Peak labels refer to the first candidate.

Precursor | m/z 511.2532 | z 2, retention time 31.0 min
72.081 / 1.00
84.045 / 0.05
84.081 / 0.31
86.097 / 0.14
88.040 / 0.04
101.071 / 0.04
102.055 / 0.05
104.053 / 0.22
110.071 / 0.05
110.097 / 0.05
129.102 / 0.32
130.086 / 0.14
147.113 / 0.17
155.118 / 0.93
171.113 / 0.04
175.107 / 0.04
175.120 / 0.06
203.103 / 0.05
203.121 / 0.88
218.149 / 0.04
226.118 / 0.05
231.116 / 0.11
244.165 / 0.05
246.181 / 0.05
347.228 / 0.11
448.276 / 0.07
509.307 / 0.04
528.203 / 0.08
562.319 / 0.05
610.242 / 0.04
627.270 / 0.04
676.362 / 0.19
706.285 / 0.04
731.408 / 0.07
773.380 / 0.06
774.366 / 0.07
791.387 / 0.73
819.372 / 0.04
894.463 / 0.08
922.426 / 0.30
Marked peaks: 72.081 imm V; 84.081 imm K-NH3; 88.040 imm D; 104.053 imm M; 129.102 y1-H2O; 130.086 y1-NH3; 147.113 y1; 175.107 int. TT-CO; 203.103 int. TT; 203.121 a2; 231.116 b2; 246.181 y2; 347.228 y3; 448.276 y4; 562.319 y5; 676.362 y6; 773.380 y7-H2O; 774.366 y7-NH3; 791.387 y7; 922.426 y8
Top hit: VMDNNTTVK (secure, 99%)
Calculated monoisotopic mass: 1020.4910 Da | Precursor mass error: +0.8 ppm | Intensity explained: 71% | Bonds covered: 8 of 8 | Precursor neutral mass: 1020.492 Da

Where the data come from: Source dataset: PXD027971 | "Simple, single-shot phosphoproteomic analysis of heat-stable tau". The study covers Macaca mulatta and Rattus norvegicus. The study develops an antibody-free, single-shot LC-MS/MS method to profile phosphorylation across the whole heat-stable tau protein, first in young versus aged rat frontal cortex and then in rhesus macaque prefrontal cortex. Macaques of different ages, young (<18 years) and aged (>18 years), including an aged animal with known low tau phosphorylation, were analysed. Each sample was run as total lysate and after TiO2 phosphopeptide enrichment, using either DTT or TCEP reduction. Cleaved with trypsin. Run on Q Exactive.